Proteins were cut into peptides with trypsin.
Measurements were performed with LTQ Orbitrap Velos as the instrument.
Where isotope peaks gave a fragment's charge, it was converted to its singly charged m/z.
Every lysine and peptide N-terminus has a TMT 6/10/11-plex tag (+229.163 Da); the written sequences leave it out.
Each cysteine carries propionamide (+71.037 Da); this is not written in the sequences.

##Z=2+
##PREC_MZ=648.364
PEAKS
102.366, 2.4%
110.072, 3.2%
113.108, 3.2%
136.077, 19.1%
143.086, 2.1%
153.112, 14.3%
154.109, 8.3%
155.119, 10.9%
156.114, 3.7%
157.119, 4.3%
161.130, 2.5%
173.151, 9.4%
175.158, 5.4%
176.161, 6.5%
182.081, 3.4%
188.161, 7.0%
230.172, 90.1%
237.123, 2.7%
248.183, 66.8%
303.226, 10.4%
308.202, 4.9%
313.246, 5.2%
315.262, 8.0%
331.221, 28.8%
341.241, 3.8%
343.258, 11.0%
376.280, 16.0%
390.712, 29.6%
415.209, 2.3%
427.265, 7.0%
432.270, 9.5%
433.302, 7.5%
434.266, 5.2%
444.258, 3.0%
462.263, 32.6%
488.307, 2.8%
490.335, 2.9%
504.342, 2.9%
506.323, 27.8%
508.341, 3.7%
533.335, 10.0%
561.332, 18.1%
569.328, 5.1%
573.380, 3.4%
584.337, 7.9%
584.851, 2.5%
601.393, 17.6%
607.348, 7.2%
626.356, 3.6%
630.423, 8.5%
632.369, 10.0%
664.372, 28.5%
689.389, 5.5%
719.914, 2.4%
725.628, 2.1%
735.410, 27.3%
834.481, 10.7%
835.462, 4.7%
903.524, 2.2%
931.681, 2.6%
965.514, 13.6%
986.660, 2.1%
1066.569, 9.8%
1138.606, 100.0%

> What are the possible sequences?
TMVAGCGK
Chance of being right: 99%

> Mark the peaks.
230.172 (tag ion), 303.226 (a1), 331.221 (b1), 376.280 (y1), 433.302 (y2), 434.266 (a2), 462.263 (b2), 533.335 (a3), 561.332 (b3), 607.348 (y3), 632.369 (b4), 664.372 (y4), 689.389 (b5), 735.410 (y5), 834.481 (y6), 965.514 (y7)

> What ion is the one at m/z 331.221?
The peak at m/z 331.221 is b1: the first residue (T), charge 1+.

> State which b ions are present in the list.
b1, b2, b3, b4 and b5.

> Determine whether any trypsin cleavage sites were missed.
No missed sites.

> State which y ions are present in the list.
y1, y2, y3, y4, y5, y6 and y7.